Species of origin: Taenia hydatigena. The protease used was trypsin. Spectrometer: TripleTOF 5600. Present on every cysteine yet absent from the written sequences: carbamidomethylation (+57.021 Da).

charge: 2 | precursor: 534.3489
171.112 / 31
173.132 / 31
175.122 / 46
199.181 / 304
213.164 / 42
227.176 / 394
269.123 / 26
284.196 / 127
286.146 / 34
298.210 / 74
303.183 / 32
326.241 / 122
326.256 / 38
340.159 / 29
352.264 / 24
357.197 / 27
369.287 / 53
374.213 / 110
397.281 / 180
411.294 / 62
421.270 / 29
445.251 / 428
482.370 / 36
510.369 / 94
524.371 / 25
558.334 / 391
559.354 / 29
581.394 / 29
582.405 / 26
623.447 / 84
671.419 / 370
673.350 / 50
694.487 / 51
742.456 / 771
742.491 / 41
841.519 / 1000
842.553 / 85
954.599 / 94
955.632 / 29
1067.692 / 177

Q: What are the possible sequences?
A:
- ILVALLAAQR | firm, 99%

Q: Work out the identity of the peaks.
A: 171.112 internal-VA | 175.122 y1 | 199.181 a2 | 227.176 b2 | 284.196 internal-LVA | 286.146 y2-NH3 | 298.210 internal-ALL | 303.183 y2 | 326.241 b3 | 369.287 a4 | 374.213 y3 | 397.281 b4 | 421.270 y8 2+ | 445.251 y4 | 482.370 a5 | 510.369 b5 | 558.334 y5 | 623.447 b6 | 671.419 y6 | 694.487 b7 | 742.456 y7 | 841.519 y8 | 954.599 y9 | 1067.692 precursor